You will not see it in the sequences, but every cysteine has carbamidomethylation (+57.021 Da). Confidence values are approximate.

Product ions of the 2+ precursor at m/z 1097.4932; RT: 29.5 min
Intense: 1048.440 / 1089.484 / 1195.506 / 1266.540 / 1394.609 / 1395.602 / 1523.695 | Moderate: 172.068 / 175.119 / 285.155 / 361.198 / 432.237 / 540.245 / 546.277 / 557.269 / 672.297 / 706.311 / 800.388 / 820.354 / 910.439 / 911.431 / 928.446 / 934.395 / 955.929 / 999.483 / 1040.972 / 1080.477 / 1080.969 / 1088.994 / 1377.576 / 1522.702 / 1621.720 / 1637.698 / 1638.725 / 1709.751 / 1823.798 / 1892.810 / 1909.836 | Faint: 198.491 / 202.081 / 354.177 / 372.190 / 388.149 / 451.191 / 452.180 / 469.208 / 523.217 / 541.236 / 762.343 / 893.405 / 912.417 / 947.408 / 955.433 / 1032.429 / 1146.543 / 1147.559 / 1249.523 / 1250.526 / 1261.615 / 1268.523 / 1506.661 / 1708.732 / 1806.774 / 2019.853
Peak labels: 175.119 y1; 361.198 y2; 432.237 y3; 546.277 y4; 706.311 y5; 820.354 y6; 934.395 y7; 1048.440 y8; 1195.506 y9; 1266.540 y10; 1394.609 y11; 1522.702 y12; 1637.698 y13; 1708.732 y14; 1909.836 y16; 955.433 y16++; 285.155 b3; 372.190 b4; 557.269 b6; 672.297 b7; 800.388 b8; 928.446 b9; 999.483 b10; 1146.543 b11; 2019.853 b18; 1249.523 y10-NH3; 1377.576 y11-NH3; 1892.810 y16-NH3; 354.177 b4-H2O; 469.208 b5-NH3; 540.245 b6-NH3; 910.439 b9-H2O; 911.431 b9-NH3; 1088.994 parent-NH3++; 202.081 int(SN); 388.149 int(SNAD); 1250.526 y10-NH3 isotope
Plausible peptides:
- NGISNADKQAFNNNCNAWR (very high)
Precursor error: -2.3 ppm
Intensity explained: 62%
Backbone bonds with an ion: 16 of 18
Source protein: laccase (SMACR_06098, A0A8S8ZT16)
Measured neutral mass: 2192.972 Da
Order not fixed by the main ion series: N1-I3

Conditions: organism=Sordaria macrospora. The sample: strain: R19027 (wild type); genotype: wild type; genome: PRJNA391581; material: mycelium; time: 7 days; medium: BMM liquid medium; method: trypsin digestion, pH 8. The sample was digested using trypsin.